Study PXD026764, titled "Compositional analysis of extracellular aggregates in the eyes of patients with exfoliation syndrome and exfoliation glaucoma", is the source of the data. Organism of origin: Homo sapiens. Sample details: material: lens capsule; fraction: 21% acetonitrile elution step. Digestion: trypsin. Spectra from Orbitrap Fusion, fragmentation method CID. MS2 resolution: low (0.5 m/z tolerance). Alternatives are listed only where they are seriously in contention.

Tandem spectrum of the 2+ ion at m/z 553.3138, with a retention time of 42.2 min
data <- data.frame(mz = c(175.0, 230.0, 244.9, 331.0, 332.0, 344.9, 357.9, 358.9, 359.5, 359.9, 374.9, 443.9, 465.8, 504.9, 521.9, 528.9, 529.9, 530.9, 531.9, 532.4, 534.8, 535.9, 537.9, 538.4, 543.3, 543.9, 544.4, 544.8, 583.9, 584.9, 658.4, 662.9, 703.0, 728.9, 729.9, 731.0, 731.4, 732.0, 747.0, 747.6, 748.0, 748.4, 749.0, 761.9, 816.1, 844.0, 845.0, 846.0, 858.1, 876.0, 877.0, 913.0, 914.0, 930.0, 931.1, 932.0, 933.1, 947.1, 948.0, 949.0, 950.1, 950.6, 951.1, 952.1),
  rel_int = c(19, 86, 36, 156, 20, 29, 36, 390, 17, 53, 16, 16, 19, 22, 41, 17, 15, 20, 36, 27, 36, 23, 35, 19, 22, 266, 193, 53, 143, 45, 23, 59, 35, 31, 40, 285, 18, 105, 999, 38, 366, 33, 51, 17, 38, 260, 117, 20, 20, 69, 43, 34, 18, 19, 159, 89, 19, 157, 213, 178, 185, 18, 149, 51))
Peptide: (tmt)-Q(deam)PQFISR, 45%; else (tmt)-QPQ(deam)FISR, 40%
Positional isomers that this scan does not fully resolve.
Observed mass: 1104.613 Da
Ions assigned for the leading candidate: 244.9: y2-NH3+, 331.0: a1+, 357.9: y3-NH3+, 358.9: b1+, 504.9: y4-NH3+, 521.9: y4+, 543.9: precursor-H2O++, 583.9: b3+, 584.9: b3+ M+1, 728.9: y6-H2O+, 729.9: y6-NH3+, 731.0: b4+, 747.0: y6+, 844.0: b5+, 845.0: b5+ M+1, 913.0: b6-H2O+, 931.1: b6+, 932.0: b6+ M+1